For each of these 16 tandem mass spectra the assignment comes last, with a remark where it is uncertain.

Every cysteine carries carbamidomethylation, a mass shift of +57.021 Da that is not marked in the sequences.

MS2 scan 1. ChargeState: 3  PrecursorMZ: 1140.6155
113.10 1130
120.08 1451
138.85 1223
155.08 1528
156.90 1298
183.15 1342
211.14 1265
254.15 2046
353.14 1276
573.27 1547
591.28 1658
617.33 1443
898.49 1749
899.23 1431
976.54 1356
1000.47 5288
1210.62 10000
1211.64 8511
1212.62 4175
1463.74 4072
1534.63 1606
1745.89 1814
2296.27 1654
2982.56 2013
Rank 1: SIFGDALLIEPLDKYPLAPGVPLPSPQDLMGR 60%
Labelled peaks: imm. F = 120.08; internal PGV = 254.15; b6-H2O+ = 573.27; b6+ = 591.28; internal PLDKY = 617.33; y9+ = 1000.47; y11+ = 1210.62; y14+ = 1463.74

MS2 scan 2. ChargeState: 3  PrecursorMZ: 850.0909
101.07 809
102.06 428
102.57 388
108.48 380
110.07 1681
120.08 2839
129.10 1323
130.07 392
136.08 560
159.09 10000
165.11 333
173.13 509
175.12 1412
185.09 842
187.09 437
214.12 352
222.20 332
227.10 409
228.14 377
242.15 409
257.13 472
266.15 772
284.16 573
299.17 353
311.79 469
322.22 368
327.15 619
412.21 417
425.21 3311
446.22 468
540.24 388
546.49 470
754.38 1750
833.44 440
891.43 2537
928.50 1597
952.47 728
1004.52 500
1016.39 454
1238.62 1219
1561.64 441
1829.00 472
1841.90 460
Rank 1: ASWPSVQQGLQQSFLHTLDSYR 90%
Labelled peaks: imm. Q = 101.07; imm. H = 110.07; imm. F = 120.08; imm. Y = 136.08; imm. W = 159.09; y1+ = 175.12; internal PS = 185.09; internal VQ = 228.14; internal LQ = 242.15; internal QQ = 257.13; internal PSV-H2O = 266.15; internal PSV = 284.16; internal QGL = 299.17; b3-H2O+ = 327.15; y3+ = 425.21; y7++ = 446.22; y4+ = 540.24; y6+ = 754.38; y7+ = 891.43; y16-NH3++ = 952.47; y8+ = 1004.52; y10+ = 1238.62

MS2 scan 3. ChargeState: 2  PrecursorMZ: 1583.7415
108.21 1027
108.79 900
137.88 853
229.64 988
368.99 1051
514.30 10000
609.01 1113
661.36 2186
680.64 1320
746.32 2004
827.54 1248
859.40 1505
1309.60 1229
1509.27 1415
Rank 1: ALESSEELLETANQTLQAMDSEDFPQAAK 60%
Labelled peaks: y5+ = 514.30; y6+ = 661.36; b7+ = 746.32; b8+ = 859.40

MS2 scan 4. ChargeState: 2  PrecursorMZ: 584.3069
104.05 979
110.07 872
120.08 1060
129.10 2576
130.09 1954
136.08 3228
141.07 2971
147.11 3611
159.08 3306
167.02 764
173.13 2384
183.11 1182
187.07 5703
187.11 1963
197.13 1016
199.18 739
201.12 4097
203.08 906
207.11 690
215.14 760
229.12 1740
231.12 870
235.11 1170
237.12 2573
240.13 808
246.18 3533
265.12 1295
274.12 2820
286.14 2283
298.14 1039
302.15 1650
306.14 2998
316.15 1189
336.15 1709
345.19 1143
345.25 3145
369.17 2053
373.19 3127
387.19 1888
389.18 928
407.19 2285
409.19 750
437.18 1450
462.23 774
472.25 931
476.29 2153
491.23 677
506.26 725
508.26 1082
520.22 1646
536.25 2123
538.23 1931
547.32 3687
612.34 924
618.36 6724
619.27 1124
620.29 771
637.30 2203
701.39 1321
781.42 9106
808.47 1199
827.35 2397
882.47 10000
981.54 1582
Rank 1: ADVTYAAMVVK 99%
Labelled peaks: imm. M = 104.05; y1-H2O+ = 129.10; y1-NH3+ = 130.09; imm. Y = 136.08; y1+ = 147.11; a2+ = 159.08; internal VT-CO = 173.13; internal VT-H2O = 183.11; b2+ = 187.07; internal VT = 201.12; internal AM = 203.08; internal YA-CO = 207.11; internal MV = 231.12; internal YA = 235.11; internal TY-CO = 237.12; y2+ = 246.18; internal TY = 265.12; internal AAM = 274.12; b3+ = 286.14; internal DVT-H2O = 298.14; internal AMV = 302.15; internal YAA = 306.14; internal DVT = 316.15; internal TYA = 336.15; y3+ = 345.25; b4-H2O+ = 369.17; internal AAMV = 373.19; b4+ = 387.19; internal TYAA = 407.19; internal YAAM = 437.18; y4+ = 476.29; y5+ = 547.32; y6+ = 618.36; y7+ = 781.42; y8+ = 882.47; y9+ = 981.54

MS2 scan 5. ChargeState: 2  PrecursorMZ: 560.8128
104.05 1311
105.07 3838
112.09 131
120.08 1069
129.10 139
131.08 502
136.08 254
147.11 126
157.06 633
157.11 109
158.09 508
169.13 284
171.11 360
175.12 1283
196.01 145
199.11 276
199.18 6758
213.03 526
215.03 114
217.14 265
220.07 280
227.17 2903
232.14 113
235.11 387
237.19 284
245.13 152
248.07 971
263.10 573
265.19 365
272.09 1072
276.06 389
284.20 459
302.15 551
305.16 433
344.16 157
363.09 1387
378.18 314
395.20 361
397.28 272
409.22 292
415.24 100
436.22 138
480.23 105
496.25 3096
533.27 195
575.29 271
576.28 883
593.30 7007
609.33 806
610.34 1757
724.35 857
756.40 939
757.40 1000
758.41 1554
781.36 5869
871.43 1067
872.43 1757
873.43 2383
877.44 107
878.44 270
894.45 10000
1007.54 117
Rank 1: LILGMPTYGR 99%
Labelled peaks: imm. M = 104.05; imm. R-NH3 = 112.09; imm. Y = 136.08; y1-H2O+ = 157.11; y1-NH3+ = 158.09; internal LG = 171.11; y1+ = 175.12; internal PT = 199.11; a2+ = 199.18; b2+ = 227.17; y2+ = 232.14; internal ILG = 284.20; internal LGM = 302.15; y3-NH3+ = 378.18; y3+ = 395.20; b4+ = 397.28; internal ILGM = 415.24; y4+ = 496.25; y5-H2O+ = 575.29; y5-NH3+ = 576.28; y5+ = 593.30; y6+ = 724.35; y7+ = 781.36; y8+ = 894.45

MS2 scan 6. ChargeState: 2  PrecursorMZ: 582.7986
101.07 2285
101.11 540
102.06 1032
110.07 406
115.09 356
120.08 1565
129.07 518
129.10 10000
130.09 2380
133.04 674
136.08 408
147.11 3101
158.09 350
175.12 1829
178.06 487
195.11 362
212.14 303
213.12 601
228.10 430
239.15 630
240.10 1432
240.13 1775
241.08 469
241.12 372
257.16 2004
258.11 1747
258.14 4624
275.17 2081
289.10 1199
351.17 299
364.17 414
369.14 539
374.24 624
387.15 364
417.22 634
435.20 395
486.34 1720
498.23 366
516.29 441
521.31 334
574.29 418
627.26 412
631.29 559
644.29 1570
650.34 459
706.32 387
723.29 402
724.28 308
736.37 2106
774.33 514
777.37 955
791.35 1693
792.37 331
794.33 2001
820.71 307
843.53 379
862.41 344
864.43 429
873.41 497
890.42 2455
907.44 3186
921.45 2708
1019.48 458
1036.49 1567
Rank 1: KEEQEFVQK 99%
Labelled peaks: imm. Q = 101.07; a1+ = 101.11; imm. E = 102.06; imm. F = 120.08; y1-H2O+ = 129.10; y1-NH3+ = 130.09; y1+ = 147.11; internal EQ-H2O = 240.10; b2-H2O+ = 240.13; b2-NH3+ = 241.12; y2-H2O+ = 257.16; internal EQ = 258.11; b2+ = 258.14; y2+ = 275.17; internal EEQ-H2O = 369.14; y3+ = 374.24; internal EEQ = 387.15; y4+ = 521.31; p-NH3++ = 574.29; b5-NH3+ = 627.26; b5+ = 644.29; y5+ = 650.34; b6-NH3+ = 774.33; b6+ = 791.35; b7+ = 890.42; y7+ = 907.44; y8+ = 1036.49

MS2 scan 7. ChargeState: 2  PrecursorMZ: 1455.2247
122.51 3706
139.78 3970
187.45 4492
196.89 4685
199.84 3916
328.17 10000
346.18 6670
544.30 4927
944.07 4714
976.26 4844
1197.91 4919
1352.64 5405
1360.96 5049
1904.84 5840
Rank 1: LMTVVSGPDPVNTVFLNFMAVQDDTAK 60%
Labelled peaks: b3-H2O+ = 328.17; b3+ = 346.18; y12+ = 1352.64

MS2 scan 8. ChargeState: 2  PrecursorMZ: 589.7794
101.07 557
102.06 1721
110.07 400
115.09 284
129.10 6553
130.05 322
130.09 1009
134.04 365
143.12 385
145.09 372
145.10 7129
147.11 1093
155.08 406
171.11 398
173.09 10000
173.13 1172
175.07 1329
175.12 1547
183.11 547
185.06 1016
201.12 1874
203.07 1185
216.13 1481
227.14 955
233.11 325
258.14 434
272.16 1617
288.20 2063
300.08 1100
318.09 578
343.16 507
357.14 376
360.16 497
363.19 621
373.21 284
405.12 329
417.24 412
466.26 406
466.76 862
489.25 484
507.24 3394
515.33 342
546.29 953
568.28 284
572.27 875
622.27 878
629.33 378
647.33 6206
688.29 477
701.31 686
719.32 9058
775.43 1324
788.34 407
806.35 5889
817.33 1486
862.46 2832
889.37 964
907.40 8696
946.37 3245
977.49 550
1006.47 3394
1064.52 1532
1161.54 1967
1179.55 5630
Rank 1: TAVTSPDGSSEK 99%
Labelled peaks: imm. E = 102.06; y1-H2O+ = 129.10; y1-NH3+ = 130.09; internal AV-CO = 143.12; a2+ = 145.10; y1+ = 147.11; b2-H2O+ = 155.08; internal AV = 171.11; b2+ = 173.09; internal VT-CO = 173.13; internal SS = 175.07; internal VT-H2O = 183.11; internal VT = 201.12; y2-H2O+ = 258.14; b3+ = 272.16; internal SPDG = 357.14; y7++ = 360.16; y3+ = 363.19; b4+ = 373.21; y5+ = 507.24; y6+ = 622.27; y7-H2O+ = 701.31; y7+ = 719.32; y8-H2O+ = 788.34; y8+ = 806.35; y9+ = 907.40; y10+ = 1006.47

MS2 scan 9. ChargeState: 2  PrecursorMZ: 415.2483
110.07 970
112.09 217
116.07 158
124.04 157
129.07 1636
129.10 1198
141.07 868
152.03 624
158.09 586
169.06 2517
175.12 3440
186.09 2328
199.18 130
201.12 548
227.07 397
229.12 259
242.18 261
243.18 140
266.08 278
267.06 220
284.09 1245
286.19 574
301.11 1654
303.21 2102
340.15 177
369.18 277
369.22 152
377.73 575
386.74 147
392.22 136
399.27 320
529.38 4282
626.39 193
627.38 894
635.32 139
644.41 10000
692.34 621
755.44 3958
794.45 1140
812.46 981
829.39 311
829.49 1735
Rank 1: GQDLLKR 95%
Labelled peaks: imm. R-NH3 = 112.09; a2+ = 158.09; b2-NH3+ = 169.06; y1+ = 175.12; b2+ = 186.09; internal DL-CO = 201.12; internal DL = 229.12; internal LK = 242.18; b3-NH3+ = 284.09; y2-NH3+ = 286.19; b3+ = 301.11; y2+ = 303.21; y6-H2O++ = 377.73; y6++ = 386.74; y3-NH3+ = 399.27; y4+ = 529.38; y5-H2O+ = 626.39; y5-NH3+ = 627.38; y5+ = 644.41; y6-NH3+ = 755.44; p+ = 829.49

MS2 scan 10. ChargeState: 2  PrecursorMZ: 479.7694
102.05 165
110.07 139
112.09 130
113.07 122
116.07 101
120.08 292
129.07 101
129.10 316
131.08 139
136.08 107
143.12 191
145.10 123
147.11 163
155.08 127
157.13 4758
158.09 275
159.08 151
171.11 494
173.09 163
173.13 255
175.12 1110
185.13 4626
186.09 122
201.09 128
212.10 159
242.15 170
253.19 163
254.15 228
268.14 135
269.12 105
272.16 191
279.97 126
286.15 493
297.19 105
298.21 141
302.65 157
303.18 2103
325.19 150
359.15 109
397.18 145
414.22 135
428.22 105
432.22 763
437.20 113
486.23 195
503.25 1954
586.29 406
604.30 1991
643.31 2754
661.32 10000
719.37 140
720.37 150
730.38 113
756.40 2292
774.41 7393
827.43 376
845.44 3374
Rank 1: LALGTAEQR 99%
Labelled peaks: imm. E = 102.05; imm. R-NH3 = 112.09; internal GT-CO = 131.08; internal LG-CO = 143.12; internal TA-CO = 145.10; internal TA-H2O = 155.08; a2+ = 157.13; y1-NH3+ = 158.09; internal GT = 159.08; internal LG = 171.11; internal TA = 173.09; y1+ = 175.12; b2+ = 185.13; internal AE = 201.09; internal ALG = 242.15; internal LGT-H2O = 254.15; internal LGT = 272.16; y2-NH3+ = 286.15; b3+ = 298.21; y5++ = 302.65; y2+ = 303.18; internal GTAE = 359.15; y8-H2O++ = 414.22; y3+ = 432.22; y4-NH3+ = 486.23; y4+ = 503.25; y5-H2O+ = 586.29; y5+ = 604.30; y6-H2O+ = 643.31; y6+ = 661.32; y7-H2O+ = 756.40; y7+ = 774.41; y8-H2O+ = 827.43; y8+ = 845.44

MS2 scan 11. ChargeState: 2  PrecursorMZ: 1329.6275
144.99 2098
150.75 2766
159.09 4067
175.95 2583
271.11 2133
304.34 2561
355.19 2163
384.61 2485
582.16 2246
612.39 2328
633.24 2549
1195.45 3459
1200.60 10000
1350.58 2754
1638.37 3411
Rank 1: DMGELSPAVAQEETPPGDWLFGGVR 60%
Labelled peaks: imm. W = 159.09; b6+ = 633.24; y11+ = 1200.60

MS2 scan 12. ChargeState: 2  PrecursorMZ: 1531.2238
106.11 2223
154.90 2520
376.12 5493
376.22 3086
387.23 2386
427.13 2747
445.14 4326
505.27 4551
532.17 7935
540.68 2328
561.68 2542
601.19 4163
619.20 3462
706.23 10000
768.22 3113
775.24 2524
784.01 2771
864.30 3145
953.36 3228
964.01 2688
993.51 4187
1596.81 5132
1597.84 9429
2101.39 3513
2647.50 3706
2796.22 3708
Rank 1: (ac)-MDSSSSSSAAGLGAVDPQLQHFIEVETQK 60%
Labelled peaks: b3+ = 376.12; y3+ = 376.22; b4-H2O+ = 445.14; y4+ = 505.27; b5-H2O+ = 532.17; b6-H2O+ = 619.20; b7-H2O+ = 706.23; b9-H2O+ = 864.30; b10+ = 953.36; y8+ = 993.51; y13+ = 1596.81

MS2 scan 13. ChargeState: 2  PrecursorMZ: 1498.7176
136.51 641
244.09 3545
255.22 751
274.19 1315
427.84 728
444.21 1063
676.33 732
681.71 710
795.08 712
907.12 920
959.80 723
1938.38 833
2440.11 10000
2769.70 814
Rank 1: SLQDIPPGTFVCEYVGELISDSEADVR 60%
Labelled peaks: internal QD = 244.09; y2+ = 274.19; b4+ = 444.21; y6+ = 676.33; y22+ = 2440.11

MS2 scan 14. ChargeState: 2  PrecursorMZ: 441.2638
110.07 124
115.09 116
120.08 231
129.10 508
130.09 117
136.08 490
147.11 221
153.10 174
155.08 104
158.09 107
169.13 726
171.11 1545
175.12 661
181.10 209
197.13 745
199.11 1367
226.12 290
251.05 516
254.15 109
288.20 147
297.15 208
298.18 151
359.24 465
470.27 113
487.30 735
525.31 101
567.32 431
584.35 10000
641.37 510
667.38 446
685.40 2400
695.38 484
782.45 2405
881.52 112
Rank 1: VPTPQAIR 99%
Labelled peaks: y1-NH3+ = 158.09; a2+ = 169.13; internal PT-CO = 171.11; y1+ = 175.12; internal PT-H2O = 181.10; b2+ = 197.13; internal PT = 199.11; internal PQ = 226.12; y2+ = 288.20; internal PQA = 297.15; y3+ = 359.24; y4-NH3+ = 470.27; y4+ = 487.30; y5-NH3+ = 567.32; y5+ = 584.35; y6-H2O+ = 667.38; y6+ = 685.40; y7+ = 782.45; p+ = 881.52

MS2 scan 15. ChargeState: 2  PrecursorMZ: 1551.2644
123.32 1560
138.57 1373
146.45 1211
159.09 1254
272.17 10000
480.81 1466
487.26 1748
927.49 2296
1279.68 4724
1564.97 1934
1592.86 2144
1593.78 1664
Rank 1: VTAGWPSEPGQGDLNPESPAALGQDLLEPR 60%
Labelled peaks: imm. W = 159.09; y2+ = 272.17; y8+ = 927.49; y12+ = 1279.68; y15+ = 1592.86

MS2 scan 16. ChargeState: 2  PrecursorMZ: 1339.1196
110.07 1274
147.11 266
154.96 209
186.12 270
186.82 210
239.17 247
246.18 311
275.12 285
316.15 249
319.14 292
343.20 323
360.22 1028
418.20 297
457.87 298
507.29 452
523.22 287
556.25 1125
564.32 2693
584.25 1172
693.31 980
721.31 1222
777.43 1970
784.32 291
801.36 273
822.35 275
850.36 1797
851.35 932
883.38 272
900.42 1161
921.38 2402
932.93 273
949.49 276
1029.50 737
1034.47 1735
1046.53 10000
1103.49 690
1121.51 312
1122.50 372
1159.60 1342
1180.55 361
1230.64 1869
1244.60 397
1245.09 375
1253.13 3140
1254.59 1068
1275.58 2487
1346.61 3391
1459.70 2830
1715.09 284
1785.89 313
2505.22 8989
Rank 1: LMYEHNLQRTACNMTYGSFGGVK 60%
Labelled peaks: imm. H = 110.07; y1+ = 147.11; y2+ = 246.18; y4-NH3+ = 343.20; y4+ = 360.22; y5+ = 507.29

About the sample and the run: The sample derives from Homo sapiens. The digest was prepared with trypsin. Spectrometer: Q Exactive. Note that fragments of known charge are reported as if singly charged.